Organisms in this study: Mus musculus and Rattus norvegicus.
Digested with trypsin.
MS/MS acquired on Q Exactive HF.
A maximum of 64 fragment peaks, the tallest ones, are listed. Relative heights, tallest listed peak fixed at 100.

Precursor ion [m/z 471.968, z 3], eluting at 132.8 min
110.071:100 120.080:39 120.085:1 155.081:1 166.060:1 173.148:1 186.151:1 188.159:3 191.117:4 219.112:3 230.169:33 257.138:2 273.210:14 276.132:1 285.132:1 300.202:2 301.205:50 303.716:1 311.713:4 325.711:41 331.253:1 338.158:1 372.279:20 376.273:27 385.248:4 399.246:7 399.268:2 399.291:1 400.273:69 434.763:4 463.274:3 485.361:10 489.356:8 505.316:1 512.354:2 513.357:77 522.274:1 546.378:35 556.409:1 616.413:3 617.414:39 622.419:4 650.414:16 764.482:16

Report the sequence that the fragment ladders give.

The precursor at m/z 471.968, charge 3+, has a neutral mass of 1412.882 Da.

From a start of water plus a proton (19.018), the y ions read from the C-terminal end:
y1 376.273: +357.255 = K(+229.16)
y2 489.356: +113.083 = L/I
y3 546.378: +57.022 = G
y4 617.414: +71.036 = A
y5 764.482: +147.068 = F
Intact peptide (MH+) less the final y ion: 649.41 = an unassigned stretch

b-ion ladder, read starting at the N-terminus, from a single proton (1.007):
b1 301.205: +300.198 = A with the terminal +229.16
b2 400.273: +99.068 = V
b3 513.357: +113.084 = L/I
b4 650.414: +137.057 = H

With a calculated mass of 1412.891 Da, [TMT6plex]-AVIHFAGLK[TMT6plex] is the matched peptide. The ladders do not distinguish L from I.

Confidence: very strong
Annotated peaks:
| m/z | ion |
|---|---|
| 110.07 | imm(H) |
| 120.08 | imm(F) |
| 191.12 | internal FA-CO |
| 219.11 | internal FA |
| 230.17 | tag ion |
| 257.14 | internal HF-CO |
| 273.21 | a1 |
| 276.13 | internal FAG |
| 285.13 | internal HF |
| 301.21 | b1 |
| 325.71 | b4 2+ |
| 372.28 | a2 |
| 376.27 | y1 |
| 399.25 | b5 2+ |
| 400.27 | b2 |
| 434.76 | b6 2+ |
| 463.27 | b7 2+ |
| 485.36 | a3 |
| 489.36 | y2 |
| 513.36 | b3 |
| 546.38 | y3 |
| 617.41 | y4 |
| 622.42 | a4 |
| 650.41 | b4 |
| 764.48 | y5 |